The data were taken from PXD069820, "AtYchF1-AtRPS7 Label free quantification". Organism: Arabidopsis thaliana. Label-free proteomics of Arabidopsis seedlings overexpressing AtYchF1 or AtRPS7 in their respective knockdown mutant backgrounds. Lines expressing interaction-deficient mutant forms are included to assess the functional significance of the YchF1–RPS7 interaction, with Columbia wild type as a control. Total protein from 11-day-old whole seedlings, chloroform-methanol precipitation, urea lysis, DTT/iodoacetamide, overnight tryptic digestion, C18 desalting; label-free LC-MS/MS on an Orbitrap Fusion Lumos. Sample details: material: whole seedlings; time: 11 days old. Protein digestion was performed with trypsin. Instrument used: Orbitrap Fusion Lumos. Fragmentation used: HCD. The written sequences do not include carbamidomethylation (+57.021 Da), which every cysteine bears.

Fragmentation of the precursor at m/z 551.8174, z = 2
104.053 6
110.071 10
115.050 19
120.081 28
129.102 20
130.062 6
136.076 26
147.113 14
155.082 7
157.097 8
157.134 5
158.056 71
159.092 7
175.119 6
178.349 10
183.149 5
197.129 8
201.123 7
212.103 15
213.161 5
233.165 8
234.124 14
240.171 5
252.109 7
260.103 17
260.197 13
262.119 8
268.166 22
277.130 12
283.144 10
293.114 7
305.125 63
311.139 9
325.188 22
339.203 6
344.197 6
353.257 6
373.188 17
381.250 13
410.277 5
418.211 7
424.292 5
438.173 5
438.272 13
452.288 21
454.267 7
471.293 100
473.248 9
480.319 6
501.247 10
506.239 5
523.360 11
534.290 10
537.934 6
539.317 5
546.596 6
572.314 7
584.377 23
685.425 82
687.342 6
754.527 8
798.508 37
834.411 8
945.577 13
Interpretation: (carb)-NFLTLPNIK, good, 90%
Modifications: carbamylation on the N-terminus
Calculated mass: 1101.6182 Da
Share of listed intensity explained: 58%
Cleavages seen: 7 of 8
Interpreted peaks:
mz,ion
120.081,imm. F
129.102,y1-H2O+
130.062,a1+
147.113,y1+
158.056,b1+
212.103,PN internal
260.197,y2+
277.130,a2+
305.125,b2+
325.188,LPN internal
418.211,b3+
438.272,LPNI internal
454.267,y4-NH3+
471.293,y4+
501.247,b4-H2O+
584.377,y5+
685.425,y6+
798.508,y7+
945.577,y8+